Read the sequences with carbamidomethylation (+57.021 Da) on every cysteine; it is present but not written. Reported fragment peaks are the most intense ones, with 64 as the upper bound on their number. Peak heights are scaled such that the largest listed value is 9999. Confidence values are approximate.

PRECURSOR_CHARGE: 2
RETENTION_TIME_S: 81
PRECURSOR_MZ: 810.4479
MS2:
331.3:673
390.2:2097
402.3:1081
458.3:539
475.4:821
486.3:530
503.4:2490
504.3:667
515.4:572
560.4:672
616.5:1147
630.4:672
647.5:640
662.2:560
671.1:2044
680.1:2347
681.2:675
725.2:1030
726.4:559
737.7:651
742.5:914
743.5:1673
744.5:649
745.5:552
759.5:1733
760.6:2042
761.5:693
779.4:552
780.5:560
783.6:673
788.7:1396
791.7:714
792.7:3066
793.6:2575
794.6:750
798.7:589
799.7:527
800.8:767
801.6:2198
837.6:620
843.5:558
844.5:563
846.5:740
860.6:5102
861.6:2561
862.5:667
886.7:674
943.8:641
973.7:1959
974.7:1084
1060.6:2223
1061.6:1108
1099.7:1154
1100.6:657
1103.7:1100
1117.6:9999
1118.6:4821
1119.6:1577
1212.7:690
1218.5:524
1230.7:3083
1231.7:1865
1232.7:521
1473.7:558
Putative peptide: FNQIGSLTE(+14.02)TLAAIK
Conf.: fairly high, 90%
Runners-up: none in contention
Error: -7.3 ppm
Bonds covered: 12 of 14
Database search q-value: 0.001
Measured neutral mass: 1618.881 Da
Residues the ladder does not order: F1-N2, A13-I14
Labelled peaks: y3 = 331.3, b3 = 390.2, y4 = 402.3, a4 = 475.4, b4-NH3 = 486.3, b4 = 503.4, b4+i = 504.3, y5 = 515.4, b5 = 560.4, y6 = 616.5, b6-NH3 = 630.4, b6 = 647.5, y13-H2O(2+) = 671.1, y13(2+) = 680.1, y7-NH3 or b7-H2O = 742.5, b7-NH3 = 743.5, b7-NH3+i = 744.5, y7 = 759.5, b7 = 760.6, b7+i = 761.5, prec-H2O(2+) = 801.6, b8-NH3 = 844.5, y8 = 860.6, b8 = 861.6, b8+i = 862.5, y9 = 973.7, y9+i = 974.7, y10 = 1060.6, y10+i = 1061.6, y11-H2O = 1099.7, y11 = 1117.6, y11+i = 1118.6, y12-H2O = 1212.7, y12 = 1230.7, y12+i = 1231.7, b14 = 1473.7

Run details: Protein cleavage by trypsin. Acquisition was done on LTQ Orbitrap Velos. Expect fragment mass errors of up to 0.5 m/z.